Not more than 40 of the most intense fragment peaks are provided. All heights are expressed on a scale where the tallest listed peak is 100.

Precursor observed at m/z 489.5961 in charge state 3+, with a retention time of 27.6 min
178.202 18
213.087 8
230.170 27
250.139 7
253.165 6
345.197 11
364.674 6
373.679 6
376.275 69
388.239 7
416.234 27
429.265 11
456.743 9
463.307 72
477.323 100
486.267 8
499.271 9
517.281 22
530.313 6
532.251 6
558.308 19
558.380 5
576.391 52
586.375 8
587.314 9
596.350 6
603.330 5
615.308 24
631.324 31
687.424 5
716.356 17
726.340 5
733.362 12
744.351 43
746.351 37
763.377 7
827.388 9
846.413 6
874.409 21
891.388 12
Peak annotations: 376.275 -> y1, 463.307 -> y2, 576.391 -> y3, 486.267 -> b4, 615.308 -> b5, 744.351 -> b6, 891.388 -> b7, 558.380 -> y3-18, 253.165 -> b2-17, 726.340 -> b6-18, 827.388 -> b7-64, 587.314 -> a5, 716.356 -> a6, 230.170 -> cleaved tag
Potential peptides:
* LRDTEEM(ox)LSK(tmt) [high, 99%]
Modified residues: oxidation on M7 and a TMT 6/10/11-plex tag on K10
Elemental formula: C58[13C]4H108N15[15N]O22S
Theoretical neutral mass: 1465.7649 Da
Precursor mass error: +1.0 ppm
Cleavages seen: 6 of 9
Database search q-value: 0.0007
Species: Mus musculus

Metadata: Sample species: Mus musculus. The sample: run type: fraction series; material: liver; genotype: Hlcs floxed; time: 24 h fasted; tmt mix: eGFP-injected control and iCre-injected Hlcs liver knockout; fraction: 23. Cleaved with trypsin. The instrument in this experiment was Orbitrap Fusion Lumos; ions were fragmented by HCD.